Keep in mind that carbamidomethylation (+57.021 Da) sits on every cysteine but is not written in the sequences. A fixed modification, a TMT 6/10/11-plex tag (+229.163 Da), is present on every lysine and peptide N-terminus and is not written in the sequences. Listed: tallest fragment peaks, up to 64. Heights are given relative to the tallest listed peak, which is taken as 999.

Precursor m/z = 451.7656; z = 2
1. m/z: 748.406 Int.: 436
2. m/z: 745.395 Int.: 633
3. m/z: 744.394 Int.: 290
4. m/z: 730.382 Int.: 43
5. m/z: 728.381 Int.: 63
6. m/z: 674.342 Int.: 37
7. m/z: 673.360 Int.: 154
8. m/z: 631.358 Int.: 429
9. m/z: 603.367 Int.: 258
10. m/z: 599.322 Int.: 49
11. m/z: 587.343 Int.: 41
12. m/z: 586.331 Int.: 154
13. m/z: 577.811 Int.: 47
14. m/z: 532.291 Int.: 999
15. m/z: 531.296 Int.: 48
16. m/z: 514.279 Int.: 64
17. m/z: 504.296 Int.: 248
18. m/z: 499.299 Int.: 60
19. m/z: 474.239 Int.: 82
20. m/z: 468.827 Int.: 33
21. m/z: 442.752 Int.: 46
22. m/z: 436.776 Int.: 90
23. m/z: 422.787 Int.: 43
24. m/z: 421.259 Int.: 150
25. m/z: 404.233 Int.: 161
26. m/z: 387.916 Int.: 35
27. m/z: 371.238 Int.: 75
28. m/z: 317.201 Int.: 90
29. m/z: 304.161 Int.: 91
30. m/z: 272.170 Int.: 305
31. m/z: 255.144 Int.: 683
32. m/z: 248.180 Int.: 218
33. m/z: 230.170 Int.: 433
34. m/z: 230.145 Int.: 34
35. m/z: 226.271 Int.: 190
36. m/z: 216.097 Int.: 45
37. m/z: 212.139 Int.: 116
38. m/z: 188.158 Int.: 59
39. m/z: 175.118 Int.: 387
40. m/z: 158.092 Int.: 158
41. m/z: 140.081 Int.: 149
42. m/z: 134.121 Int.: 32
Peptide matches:
- SSAGVPR, 65%
- SSAVGPR, 10%
The order of two neighbouring residues is in doubt.
Peak assignments (best match):
532.291 b4
255.144 y2-17
230.170 intact tag
631.358 b5
175.118 y1
272.170 y2
603.367 a5
504.296 a4
404.233 b2
158.092 y1-17
586.331 y6
317.201 b1
371.238 y3
514.279 b4-18
499.299 y5
216.097 int. SAG

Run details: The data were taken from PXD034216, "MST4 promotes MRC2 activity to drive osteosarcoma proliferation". Sampled organism(s): Homo sapiens. Conditions of this sample: strain: SaOS-2; material: osteosarcoma cells; tmt mix: MST4 overexpression and empty vector control, three replicates each. Enzyme: trypsin. Data were collected with HCD fragmentation on Orbitrap Fusion.